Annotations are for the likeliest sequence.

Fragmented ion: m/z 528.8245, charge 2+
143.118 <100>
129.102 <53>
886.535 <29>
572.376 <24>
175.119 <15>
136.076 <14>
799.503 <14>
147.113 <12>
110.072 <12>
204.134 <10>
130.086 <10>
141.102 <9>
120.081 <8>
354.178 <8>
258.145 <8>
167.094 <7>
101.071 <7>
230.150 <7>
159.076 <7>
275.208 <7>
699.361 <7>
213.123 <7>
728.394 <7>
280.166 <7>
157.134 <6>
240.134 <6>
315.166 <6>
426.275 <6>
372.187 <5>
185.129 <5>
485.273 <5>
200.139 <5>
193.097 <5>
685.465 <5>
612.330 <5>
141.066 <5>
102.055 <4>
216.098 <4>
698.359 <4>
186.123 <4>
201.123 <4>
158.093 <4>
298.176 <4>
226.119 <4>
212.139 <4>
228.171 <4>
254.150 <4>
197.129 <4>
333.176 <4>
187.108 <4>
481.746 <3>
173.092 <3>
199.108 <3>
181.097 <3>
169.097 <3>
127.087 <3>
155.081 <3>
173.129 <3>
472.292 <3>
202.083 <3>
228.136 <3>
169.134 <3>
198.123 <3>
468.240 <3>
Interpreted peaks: y1 147.113 | y2 275.208 | y5 572.376 | y6 685.465 | y7 799.503 | y8 886.535 | b2 258.145 | b3 372.187 | b4 485.273 | y1-18 129.102 | y1-17 130.086 | b2-18 240.134 | b3-18 354.178 | b4-17 468.240 | a1 143.118 | a2 230.150 | int TV-28 173.129 | int PT-18 181.097 | int PT 199.108 | int NL-28 200.139 | int TV 201.123 | int SN 202.083 | int NL 228.136 | int VK 228.171 | int PTV-18 280.166 | int PTV 298.176 | int SNL 315.166
Putative peptide: [Carbamidomethyl]-ISNLPTVKK (confidence 0.85)
Mods: carbamidomethylation on the N-terminus; Chemical formula: C47H85N13O14; Precursor error: +0.5 ppm; Share of listed intensity explained: 62%; Neutral mass: 1055.634 Da

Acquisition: Sample species: Equus caballus. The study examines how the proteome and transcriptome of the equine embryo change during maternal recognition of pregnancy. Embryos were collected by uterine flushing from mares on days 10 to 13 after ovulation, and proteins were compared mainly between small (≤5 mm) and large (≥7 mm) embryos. Recorded for this sample: material: embryo (conceptus). The proteins were cleaved with trypsin. Mass spectrometer Q Exactive HF, fragmentation HCD.